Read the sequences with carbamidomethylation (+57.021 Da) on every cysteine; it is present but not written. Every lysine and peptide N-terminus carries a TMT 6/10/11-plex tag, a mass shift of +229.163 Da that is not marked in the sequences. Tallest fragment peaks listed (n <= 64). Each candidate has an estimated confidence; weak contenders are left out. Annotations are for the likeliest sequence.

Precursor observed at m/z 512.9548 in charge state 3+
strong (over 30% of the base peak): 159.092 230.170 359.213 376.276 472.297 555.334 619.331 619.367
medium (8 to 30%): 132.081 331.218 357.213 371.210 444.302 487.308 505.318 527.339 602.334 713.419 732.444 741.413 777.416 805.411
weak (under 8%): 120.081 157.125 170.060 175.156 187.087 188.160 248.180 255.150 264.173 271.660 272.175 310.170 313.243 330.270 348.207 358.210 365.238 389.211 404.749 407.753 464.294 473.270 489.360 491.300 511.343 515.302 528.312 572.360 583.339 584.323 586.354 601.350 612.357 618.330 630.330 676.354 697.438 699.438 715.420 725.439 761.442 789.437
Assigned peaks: 376.276 y1, 505.318 y2, 619.367 y3, 732.444 y4, 359.213 b1, 472.297 b2, 619.331 b3, 805.411 b4, 487.308 y2-H2O, 601.350 y3-H2O, 602.334 y3-NH3, 715.420 y4-NH3, 358.210 y4-NH3^2, 555.334 b3-CH4SO, 741.413 b4-CH4SO, 331.218 a1, 444.302 a2, 777.416 a4, 159.092 imm(W), 230.170 tag ion
Top hit: ELM(+15.99)WLNEK
Match probability: 99%
Molecular formula: C64[13C]8H115N13[15N]2O19S | Precursor mass error: +0.1 ppm | Share of listed intensity explained: 77% | Cleavages seen: 7 of 7 | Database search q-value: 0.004

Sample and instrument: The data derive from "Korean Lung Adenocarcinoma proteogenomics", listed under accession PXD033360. Organism: Homo sapiens. Conditions of this sample: material: lung tissue; clinical group: never-smoker lung adenocarcinoma without EGFR or ALK alteration; extract: tryptic peptides, high-pH reversed-phase fraction, global proteome; fraction: 22. The peptides result from digestion with trypsin. For these measurements the instrument was Q Exactive and fragmentation was done by HCD.